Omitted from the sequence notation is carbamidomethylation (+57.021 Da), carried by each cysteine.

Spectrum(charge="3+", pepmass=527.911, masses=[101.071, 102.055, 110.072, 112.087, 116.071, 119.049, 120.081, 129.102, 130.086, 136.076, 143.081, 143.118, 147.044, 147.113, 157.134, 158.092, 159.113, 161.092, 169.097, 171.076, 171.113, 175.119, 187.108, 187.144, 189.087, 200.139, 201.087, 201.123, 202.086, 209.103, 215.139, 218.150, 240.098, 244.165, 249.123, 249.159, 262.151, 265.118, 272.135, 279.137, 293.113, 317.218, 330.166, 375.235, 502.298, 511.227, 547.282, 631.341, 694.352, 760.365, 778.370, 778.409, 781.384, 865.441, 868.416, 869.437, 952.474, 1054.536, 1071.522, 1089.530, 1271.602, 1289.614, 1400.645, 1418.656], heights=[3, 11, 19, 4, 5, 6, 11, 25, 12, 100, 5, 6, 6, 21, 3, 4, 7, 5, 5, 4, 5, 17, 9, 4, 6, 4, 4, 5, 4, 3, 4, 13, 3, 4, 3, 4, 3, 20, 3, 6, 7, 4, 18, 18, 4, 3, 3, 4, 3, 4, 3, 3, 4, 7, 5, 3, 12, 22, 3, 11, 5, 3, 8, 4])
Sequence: YEEAHSSFENAVAK
How sure: 99%
Modifications: none | Elemental formula: C69H100N18O25 | Theoretical neutral mass: 1580.7107 Da | Intensity explained: 63% | Cleavages seen: 11 of 13 | Neutral mass: 1580.711 Da
Peak assignments: 102.055 (immonium E) | 110.072 (immonium H) | 120.081 (immonium F) | 129.102 (y1-H2O) | 130.086 (y1-NH3) | 136.076 (immonium Y) | 143.118 (internal AV-CO) | 147.113 (y1) | 159.113 (y3++) | 171.113 (internal AV) | 200.139 (y2-H2O) | 201.087 (internal EA) | 201.123 (y2-NH3) | 209.103 (internal AH) | 218.150 (y2) | 265.118 (a2) | 293.113 (b2) | 317.218 (y3) | 502.298 (y5) | 631.341 (y6) | 778.409 (y7) | 865.441 (y8) | 952.474 (y9) | 1071.522 (y10-H2O) | 1089.530 (y10) | 1271.602 (y12-H2O) | 1289.614 (y12) | 1400.645 (y13-H2O) | 1418.656 (y13)

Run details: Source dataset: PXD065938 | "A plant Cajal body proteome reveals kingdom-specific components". This sample is of Nicotiana benthamiana origin. Sample conditions: material: leaf; extract: streptavidin-enriched biotinylated proteins; treatment: biotin labelling; method: Q Exactive HF, top7; pooled peak list. The enzyme used for digestion was trypsin. The software merged each recognised isotope cluster into one peak at charge 1.